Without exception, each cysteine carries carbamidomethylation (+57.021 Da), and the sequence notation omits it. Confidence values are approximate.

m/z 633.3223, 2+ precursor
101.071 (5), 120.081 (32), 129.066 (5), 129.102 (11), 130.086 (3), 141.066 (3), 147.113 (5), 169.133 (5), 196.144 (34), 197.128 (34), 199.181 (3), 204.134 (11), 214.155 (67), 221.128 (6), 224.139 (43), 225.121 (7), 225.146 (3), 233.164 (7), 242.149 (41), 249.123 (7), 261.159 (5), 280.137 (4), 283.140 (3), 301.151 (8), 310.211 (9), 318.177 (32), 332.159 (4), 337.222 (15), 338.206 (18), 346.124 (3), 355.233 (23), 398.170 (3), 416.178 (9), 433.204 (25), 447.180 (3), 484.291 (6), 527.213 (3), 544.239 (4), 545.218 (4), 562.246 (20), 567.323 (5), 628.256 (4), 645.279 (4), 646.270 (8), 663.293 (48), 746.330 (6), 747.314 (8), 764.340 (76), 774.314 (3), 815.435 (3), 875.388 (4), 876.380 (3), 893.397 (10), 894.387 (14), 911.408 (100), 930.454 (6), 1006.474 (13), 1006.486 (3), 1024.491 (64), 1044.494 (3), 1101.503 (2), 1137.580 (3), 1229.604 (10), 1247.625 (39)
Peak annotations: 147.113 = y1 +K | 204.134 = y2 +G | 318.177 = y3 +N | 433.204 = y4 +D | 562.246 = y5 +E | 663.293 = y6 +T | 764.340 = y7 +T | 911.408 = y8 +F | 1024.491 = y9 +I | 1137.580 = y10 +L | 242.149 = b2 +QL | 355.233 = b3 +I | 129.102 = y1-H2O | 130.086 = y1-NH3 | 301.151 = y3-NH3 | 416.178 = y4-NH3 | 544.239 = y5-H2O | 545.218 = y5-NH3 | 645.279 = y6-H2O | 646.270 = y6-NH3 | 746.330 = y7-H2O | 747.314 = y7-NH3 | 893.397 = y8-H2O | 894.387 = y8-NH3 | 1006.486 = y9-H2O | 224.139 = b2-H2O | 225.121 = b2-NH3 | 337.222 = b3-H2O | 338.206 = b3-NH3 | 484.291 = b4-H2O | 815.435 = b7-H2O | 930.454 = b8-H2O | 1044.494 = b9-H2O | 101.071 = a1 | 214.155 = a2 | 221.128 = FT-CO internal | 233.164 = IF-CO internal | 249.123 = FT internal | 261.159 = IF internal | 346.124 = TED internal | 120.081 = immonium F
ID: QLIFTTEDNGK (99%)
Modifications: none
Theoretical neutral mass: 1264.6299 Da
Mass error: +0.1 ppm
Intensity explained: 79%
Bonds covered: 10 of 10
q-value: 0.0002
Observed mass: 1264.630 Da
Order not shown by the fragments: none

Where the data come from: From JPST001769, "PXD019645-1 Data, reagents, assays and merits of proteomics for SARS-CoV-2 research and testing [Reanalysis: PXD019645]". Enzymatic digestion was performed using trypsin. For these measurements the instrument was Orbitrap Fusion Lumos.